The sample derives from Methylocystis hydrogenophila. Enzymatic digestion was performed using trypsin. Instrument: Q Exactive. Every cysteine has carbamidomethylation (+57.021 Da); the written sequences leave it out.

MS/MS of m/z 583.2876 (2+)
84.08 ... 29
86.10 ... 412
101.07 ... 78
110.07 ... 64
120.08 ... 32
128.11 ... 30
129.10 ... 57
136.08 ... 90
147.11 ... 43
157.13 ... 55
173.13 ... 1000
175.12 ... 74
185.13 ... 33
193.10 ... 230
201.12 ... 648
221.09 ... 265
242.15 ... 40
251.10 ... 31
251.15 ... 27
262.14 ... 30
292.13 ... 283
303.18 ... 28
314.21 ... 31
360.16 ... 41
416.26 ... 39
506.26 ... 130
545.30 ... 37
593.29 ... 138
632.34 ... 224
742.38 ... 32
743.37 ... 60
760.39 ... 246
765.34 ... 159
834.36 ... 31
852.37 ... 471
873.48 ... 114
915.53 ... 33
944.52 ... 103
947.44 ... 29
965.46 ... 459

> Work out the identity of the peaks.
147.11 y1 | 262.14 y2 | 506.26 y4 | 593.29 y5 | 765.34 y7 | 852.37 y8 | 965.46 y9 | 201.12 b2 | 314.21 b3 | 129.10 y1-H2O | 834.36 y8-H2O | 947.44 y9-H2O | 173.13 a2 | 360.16 internal PFD | 84.08 imm. K-NH3 | 86.10 imm. L/I | 120.08 imm. F

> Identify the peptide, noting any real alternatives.
1. TVISGDSPFDK | confident
Probable second peptide in the scan: GYALQSELQR/2 at m/z 582.80, with 175.12 y1 | 221.09 b2 | 292.13 b3 | 303.18 y2 | 416.26 y3 | 545.30 y4 | 632.34 y5 | 760.39 y6 | 873.48 y7 | 944.52 y8